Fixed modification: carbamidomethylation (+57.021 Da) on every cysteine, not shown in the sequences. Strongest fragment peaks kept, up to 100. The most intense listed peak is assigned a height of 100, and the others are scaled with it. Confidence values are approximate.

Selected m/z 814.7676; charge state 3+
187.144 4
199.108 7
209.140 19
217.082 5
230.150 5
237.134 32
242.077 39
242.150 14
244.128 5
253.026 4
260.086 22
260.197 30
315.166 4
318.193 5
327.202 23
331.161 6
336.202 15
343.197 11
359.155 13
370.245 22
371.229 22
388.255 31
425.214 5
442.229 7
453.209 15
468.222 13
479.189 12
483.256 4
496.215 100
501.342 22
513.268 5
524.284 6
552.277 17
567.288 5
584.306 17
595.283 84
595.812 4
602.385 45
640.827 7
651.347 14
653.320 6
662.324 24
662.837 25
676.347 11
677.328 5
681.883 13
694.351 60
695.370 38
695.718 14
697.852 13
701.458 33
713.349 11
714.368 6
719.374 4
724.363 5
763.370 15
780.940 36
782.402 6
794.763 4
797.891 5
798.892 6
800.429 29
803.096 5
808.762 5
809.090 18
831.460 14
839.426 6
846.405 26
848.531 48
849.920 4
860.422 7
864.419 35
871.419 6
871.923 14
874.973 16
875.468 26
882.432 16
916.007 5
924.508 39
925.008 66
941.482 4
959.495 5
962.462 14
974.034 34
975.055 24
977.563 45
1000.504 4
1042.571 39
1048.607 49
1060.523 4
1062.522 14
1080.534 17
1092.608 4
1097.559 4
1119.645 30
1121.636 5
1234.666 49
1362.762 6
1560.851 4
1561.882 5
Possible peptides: {"[Carbamyl]-SEVHVVSTPTKDAAEFVTIQLK": "85%"}
PTMs: carbamylation on the N-terminus | Theoretical neutral mass: 2441.2802 Da | Error: +0.3 ppm | Matched intensity: 80% | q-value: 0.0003 | Protein match: Vitellogenin (NEMVEDRAFT_v1g205229, A7S177) | Position in protein: 1104-1125 | Species: Nematostella vectensis | Order not fixed by the main ion series: S1-E2, P9-T10, L21-K22
Peaks accounted for: [(260.20, "y2"), (388.26, "y3"), (501.34, "y4"), (602.39, "y5"), (701.46, "y6"), (848.53, "y7"), (977.56, "y8"), (1048.61, "y9"), (1119.65, "y10"), (1234.67, "y11"), (1362.76, "y12"), (681.88, "y12^2"), (1560.85, "y14"), (780.94, "y14^2"), (831.46, "y15^2"), (874.97, "y16^2"), (924.51, "y17^2"), (974.03, "y18^2"), (1042.57, "y19^2"), (260.09, "b2"), (359.16, "b3"), (496.22, "b4"), (595.28, "b5"), (694.35, "b6"), (882.43, "b8"), (1080.53, "b10"), (662.32, "b12^2"), (697.85, "b13^2"), (797.89, "b15^2"), (871.42, "b16^2"), (370.25, "y3-H2O"), (371.23, "y3-NH3"), (916.01, "y17-NH3^2"), (242.08, "b2-H2O"), (676.35, "b6-H2O"), (763.37, "b7-H2O"), (864.42, "b8-H2O"), (1062.52, "b10-H2O"), (595.81, "b11-H2O^2"), (653.32, "b12-H2O^2"), (724.36, "b14-H2O^2"), (962.46, "b18-H2O^2"), (331.16, "a3"), (468.22, "a4"), (567.29, "a5"), (808.76, "prec-H2O^3"), (809.09, "prec-NH3^3"), (199.11, "int(TP)"), (209.14, "int(VH-CO)"), (230.15, "int(TK)"), (237.13, "int(VH)"), (242.15, "int(IQ)"), (244.13, "int(KD)"), (315.17, "int(KDA)"), (327.20, "int(PTK)"), (336.20, "int(VHV)"), (343.20, "int(TIQ)"), (442.23, "int(PTKD)"), (513.27, "int(PTKDA)"), (584.31, "int(PTKDAA)"), (875.47, "y16^2 isotope"), (925.01, "y17^2 isotope")]

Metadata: The specimen is from Nematostella vectensis. Protease: trypsin. Peptides were fragmented with HCD and the spectra were recorded on Q Exactive.